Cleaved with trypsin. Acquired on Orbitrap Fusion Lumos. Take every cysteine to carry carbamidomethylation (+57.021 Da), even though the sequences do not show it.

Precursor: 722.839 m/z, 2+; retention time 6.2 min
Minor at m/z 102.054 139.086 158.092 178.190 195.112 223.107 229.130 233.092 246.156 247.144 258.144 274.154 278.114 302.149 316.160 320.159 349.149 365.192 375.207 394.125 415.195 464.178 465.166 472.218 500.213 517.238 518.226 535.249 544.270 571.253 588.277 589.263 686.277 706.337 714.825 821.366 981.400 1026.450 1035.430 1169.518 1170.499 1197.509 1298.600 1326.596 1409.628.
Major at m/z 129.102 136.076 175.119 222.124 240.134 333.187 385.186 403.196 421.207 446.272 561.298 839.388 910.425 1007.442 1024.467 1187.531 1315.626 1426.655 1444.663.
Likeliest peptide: EKYNADYDLSAR (prob. 99%)
Modified residues: none
Molecular formula: C62H93N17O23
Share of listed intensity explained: 75%
Cleavages seen: 10 of 11
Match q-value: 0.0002
Residues whose order the peaks leave open: D6-Y7
Peak annotations:
| m/z | ion |
|---|---|
| 102.05 | a1+ |
| 136.08 | imm Y |
| 158.09 | y1-NH3+ |
| 175.12 | y1+ |
| 229.13 | y2-NH3+ |
| 240.13 | b2-H2O+ |
| 246.16 | y2+ |
| 258.14 | b2+ |
| 278.11 | int(YN) |
| 316.16 | y3-NH3+ |
| 333.19 | y3+ |
| 349.15 | int(YNA) |
| 394.13 | int(DYD) |
| 403.20 | b3-H2O+ |
| 421.21 | b3+ |
| 446.27 | y4+ |
| 464.18 | int(YNAD) |
| 517.24 | b4-H2O+ |
| 518.23 | b4-NH3+ |
| 535.25 | b4+ |
| 544.27 | y5-NH3+ |
| 561.30 | y5+ |
| 588.28 | b5-H2O+ |
| 589.26 | b5-NH3+ |
| 839.39 | y7+ |
| 910.43 | y8+ |
| 981.40 | b8-H2O+ |
| 1007.44 | y9-NH3+ |
| 1024.47 | y9+ |
| 1169.52 | y10-H2O+ |
| 1170.50 | y10-NH3+ |
| 1187.53 | y10+ |
| 1298.60 | y11-NH3+ |
| 1315.63 | y11+ |
| 1444.66 | prec+ |